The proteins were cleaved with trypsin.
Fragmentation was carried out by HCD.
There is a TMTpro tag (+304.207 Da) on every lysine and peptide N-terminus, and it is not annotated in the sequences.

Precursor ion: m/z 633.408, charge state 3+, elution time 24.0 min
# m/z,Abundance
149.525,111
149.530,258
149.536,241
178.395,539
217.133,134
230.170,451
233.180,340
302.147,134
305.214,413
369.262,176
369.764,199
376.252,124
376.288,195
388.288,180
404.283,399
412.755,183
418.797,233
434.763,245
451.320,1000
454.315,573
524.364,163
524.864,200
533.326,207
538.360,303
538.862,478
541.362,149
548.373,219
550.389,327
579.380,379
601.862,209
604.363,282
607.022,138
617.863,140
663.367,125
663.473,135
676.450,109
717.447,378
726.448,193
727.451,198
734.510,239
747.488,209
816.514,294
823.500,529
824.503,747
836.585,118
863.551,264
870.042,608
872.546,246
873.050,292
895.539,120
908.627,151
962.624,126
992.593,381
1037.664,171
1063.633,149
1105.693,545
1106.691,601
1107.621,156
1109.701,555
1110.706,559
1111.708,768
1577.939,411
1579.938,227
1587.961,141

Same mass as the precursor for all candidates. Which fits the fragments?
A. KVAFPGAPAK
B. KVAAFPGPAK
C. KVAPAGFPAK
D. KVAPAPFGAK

Answer D: KVAPAPFGAK.

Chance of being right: 99%
What each peak is:
y1 +K	451.32
y3 +GA	579.38
y4 +F	726.45
y5 +P	823.50
b1^2+ +K	369.26
b2 +V	836.59
b2^2+	418.80
b3^2+ +A	454.32
b5^2+ +PA	538.36
tag ion	305.21